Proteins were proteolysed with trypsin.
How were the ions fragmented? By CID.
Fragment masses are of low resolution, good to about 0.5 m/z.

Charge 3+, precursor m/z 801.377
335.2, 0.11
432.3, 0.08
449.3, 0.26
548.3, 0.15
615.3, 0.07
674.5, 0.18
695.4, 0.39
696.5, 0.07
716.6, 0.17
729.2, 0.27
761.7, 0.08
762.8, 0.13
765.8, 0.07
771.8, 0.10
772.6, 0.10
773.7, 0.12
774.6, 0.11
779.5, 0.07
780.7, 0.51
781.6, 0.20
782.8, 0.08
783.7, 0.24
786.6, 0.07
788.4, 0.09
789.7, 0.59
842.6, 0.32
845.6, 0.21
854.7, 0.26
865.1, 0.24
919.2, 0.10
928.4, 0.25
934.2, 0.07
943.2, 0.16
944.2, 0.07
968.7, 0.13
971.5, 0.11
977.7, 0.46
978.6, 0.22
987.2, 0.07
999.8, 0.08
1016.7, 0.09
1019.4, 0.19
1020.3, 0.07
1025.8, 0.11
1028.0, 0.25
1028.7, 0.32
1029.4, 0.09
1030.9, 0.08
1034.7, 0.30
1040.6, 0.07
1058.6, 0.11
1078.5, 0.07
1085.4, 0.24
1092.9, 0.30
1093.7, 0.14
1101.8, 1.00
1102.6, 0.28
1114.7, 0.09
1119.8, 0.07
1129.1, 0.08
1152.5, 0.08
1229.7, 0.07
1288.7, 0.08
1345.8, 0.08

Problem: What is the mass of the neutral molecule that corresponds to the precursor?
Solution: From (m/z − 1.00728) × 3 we get 2401.109 Da.

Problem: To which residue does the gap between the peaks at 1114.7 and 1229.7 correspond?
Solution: A gap of 115.0 fits aspartate (D), residue mass 115.0.

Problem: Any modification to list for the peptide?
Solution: Yes. Reportable: oxidation on M15.

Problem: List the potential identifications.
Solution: VTFGIRPEDVDDSEM[Oxidation]FVNTSK, 99%

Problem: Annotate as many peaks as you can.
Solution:
* 335.2 = y3
* 449.3 = y4
* 548.3 = y5
* 695.4 = y6
* 842.6 = y7
* 971.5 = y8
* 1058.6 = y9
* 1288.7 = y11
* 865.1 = y15++
* 943.2 = y16++
* 999.8 = y17++
* 1028.0 = y18++
* 1101.8 = y19++
* 1152.5 = y20++
* 674.5 = b6
* 1114.7 = b10
* 1229.7 = b11
* 615.3 = b11++
* 716.6 = b13++
* 780.7 = b14++
* 854.7 = b15++
* 977.7 = b17++
* 1034.7 = b18++
* 1085.4 = b19++
* 432.3 = y4-NH3
* 1040.6 = y9-H2O
* 934.2 = y16-H2O++
* 845.6 = b15-H2O++
* 919.2 = b16-H2O++
* 968.7 = b17-H2O++
* 696.5 = y6 isotope

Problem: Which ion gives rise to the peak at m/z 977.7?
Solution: The peak at m/z 977.7 comes from b17++, that is, the first 17 residues (VTFGIRPEDVDDSEMFV), charge 2+.

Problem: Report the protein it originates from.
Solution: Multiple sugar transport system ATP-binding protein (SAMN02745229_02820, A0A1M5ZY59, Butyrivibrio fibrisolvens), residues 283 to 303.